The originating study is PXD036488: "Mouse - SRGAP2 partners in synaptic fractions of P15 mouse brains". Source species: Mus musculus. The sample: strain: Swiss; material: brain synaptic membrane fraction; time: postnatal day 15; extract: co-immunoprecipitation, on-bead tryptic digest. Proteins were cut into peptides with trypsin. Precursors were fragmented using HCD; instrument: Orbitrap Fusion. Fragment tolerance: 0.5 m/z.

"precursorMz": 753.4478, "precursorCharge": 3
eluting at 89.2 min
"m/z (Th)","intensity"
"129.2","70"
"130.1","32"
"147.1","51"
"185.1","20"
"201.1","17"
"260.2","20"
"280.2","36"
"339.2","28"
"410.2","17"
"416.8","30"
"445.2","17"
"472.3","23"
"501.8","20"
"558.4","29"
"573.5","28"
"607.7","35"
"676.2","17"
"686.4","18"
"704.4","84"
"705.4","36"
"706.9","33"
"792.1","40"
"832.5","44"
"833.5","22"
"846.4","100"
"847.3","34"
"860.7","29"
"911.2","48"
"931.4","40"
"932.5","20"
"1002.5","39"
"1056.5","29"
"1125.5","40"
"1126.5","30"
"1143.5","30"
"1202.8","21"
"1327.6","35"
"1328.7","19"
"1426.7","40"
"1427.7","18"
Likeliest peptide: (-17.03)-QNLVTHGLPLSLAVKPYLALK (prob. 99%)
Theoretical neutral mass: 2257.3198 Da
Share of listed intensity explained: 81%
Bonds covered: 13 of 20
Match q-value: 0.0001
Protein: Pro-MCH (Pmch, P56942)
Order not fixed by the main ion series: Q1-V4, G7-L8, P16-A19
Marked peaks:
147.1	y1
260.2	y2
704.4	y6
832.5	y7
416.8	y7^2
931.4	y8
1002.5	y9
501.8	y9^2
558.4	y10^2
1202.8	y11
706.9	y13^2
792.1	y15^2
860.7	y16^2
911.2	y17^2
607.7	y17^3
676.2	b6
846.4	b8
472.3	b9^2
1056.5	b10
1143.5	b11
1327.6	b13
1426.7	b14
686.4	y6-18
1125.5	b11-18
410.2	a4
705.4	y6 iso1
833.5	y7 iso1
847.3	b8 iso1
932.5	y8 iso1
1126.5	b11-18 iso1
1328.7	b13 iso1
1427.7	b14 iso1